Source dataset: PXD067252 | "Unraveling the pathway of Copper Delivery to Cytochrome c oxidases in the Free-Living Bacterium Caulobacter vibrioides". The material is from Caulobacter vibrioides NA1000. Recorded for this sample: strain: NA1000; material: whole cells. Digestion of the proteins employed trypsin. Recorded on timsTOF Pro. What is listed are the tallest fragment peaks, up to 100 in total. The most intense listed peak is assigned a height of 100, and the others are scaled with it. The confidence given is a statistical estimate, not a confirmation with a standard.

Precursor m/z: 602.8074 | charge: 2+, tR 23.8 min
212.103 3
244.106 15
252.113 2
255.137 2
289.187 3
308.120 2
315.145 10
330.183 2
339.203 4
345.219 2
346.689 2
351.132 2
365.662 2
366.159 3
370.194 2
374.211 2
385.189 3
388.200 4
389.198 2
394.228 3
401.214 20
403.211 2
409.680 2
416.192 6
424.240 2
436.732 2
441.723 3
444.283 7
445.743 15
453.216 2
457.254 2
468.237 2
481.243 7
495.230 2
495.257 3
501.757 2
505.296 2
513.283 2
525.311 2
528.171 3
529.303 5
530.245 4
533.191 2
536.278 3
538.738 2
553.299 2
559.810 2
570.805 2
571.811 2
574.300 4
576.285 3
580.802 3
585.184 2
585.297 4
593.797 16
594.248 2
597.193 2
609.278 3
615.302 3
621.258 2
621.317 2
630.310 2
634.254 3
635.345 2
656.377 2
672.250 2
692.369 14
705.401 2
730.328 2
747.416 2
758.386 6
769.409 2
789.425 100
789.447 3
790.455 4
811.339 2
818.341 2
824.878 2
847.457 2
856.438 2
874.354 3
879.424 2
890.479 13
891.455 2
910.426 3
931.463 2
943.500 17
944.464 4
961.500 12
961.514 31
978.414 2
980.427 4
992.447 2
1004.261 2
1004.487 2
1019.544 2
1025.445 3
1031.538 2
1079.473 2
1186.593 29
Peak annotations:
- y6, 789.425
- y8, 961.514
- y3, 401.214
- y8-H2O, 943.500
- p-H2O++, 593.797
- y7++, 445.743
- b2, 244.106
- y5, 692.369
- y7, 890.479
- b3, 315.145
- b4, 416.192
- y4, 529.303
- y9++, 574.300
- a4, 388.200
- y7-H2O++, 436.732
- b5-H2O, 495.230
- y5++, 346.689
Best candidate: GWATPYKPER [almost certain]
Modifications: none; Mass error: -2.8 ppm; Matched intensity: 53%; Bonds covered: 7 of 9; Organism: Caulobacter vibrioides; Observed mass: 1203.600 Da; Specificity: one end was not made by the enzyme